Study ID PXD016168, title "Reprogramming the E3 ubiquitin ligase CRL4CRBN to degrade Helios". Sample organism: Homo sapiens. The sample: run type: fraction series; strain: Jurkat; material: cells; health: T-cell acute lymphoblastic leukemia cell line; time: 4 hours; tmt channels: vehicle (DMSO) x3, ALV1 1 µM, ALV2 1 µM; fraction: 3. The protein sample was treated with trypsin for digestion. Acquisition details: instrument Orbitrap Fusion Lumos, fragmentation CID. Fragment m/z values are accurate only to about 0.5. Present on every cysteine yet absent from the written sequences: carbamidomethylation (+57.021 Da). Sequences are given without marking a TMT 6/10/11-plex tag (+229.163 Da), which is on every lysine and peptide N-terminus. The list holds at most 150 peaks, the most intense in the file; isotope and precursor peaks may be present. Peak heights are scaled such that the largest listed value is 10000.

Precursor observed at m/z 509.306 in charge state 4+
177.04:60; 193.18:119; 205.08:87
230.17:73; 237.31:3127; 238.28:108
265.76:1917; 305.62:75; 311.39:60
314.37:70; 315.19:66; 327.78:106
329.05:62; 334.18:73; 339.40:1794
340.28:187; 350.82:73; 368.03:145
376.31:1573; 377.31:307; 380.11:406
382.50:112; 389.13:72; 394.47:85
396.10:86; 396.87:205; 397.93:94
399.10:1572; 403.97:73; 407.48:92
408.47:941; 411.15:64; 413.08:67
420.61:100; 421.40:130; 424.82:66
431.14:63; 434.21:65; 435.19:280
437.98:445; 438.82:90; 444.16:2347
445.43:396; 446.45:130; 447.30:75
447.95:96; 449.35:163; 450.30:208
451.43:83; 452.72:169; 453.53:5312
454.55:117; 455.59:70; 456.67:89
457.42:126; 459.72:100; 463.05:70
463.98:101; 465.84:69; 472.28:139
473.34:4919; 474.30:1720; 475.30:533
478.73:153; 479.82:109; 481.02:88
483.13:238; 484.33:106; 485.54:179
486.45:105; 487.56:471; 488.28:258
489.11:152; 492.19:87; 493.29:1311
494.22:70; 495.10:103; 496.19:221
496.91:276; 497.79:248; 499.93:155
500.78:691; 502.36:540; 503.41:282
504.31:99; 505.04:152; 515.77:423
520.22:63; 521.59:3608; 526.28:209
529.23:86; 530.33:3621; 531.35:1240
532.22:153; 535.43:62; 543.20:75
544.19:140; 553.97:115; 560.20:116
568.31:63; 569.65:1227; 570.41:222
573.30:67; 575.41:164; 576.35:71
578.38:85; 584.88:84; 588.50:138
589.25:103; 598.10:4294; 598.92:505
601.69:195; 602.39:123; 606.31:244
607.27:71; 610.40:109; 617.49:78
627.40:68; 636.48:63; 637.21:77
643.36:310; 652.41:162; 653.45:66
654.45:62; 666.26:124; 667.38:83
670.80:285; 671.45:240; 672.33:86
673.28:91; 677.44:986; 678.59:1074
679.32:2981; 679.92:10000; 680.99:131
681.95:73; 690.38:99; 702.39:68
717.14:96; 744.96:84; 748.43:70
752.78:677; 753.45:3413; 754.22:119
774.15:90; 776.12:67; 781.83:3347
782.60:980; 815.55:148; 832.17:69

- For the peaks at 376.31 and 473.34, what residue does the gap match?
  It works out to 97.03, which fits proline (P) (residue mass 97.05).

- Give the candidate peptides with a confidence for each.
  LKDPPQGYFGPK
Conf.: 0.99
Close rivals: none in contention

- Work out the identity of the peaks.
  237.31: y2^2+; 265.76: y3^2+; 339.40: y4^2+; 376.31: y1; 377.31: y1 isotope; 408.47: b3^2+; 473.34: y2; 474.30: y2 isotope; 530.33: y3; 531.35: y3 isotope; 569.65: b6^2+; 598.10: b7^2+; 677.44: y4; 679.32: b8^2+; 781.83: b10^2+

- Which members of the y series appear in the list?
  y1, y2, y3 and y4.

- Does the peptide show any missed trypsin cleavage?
  The number of missed sites is 1: after K2.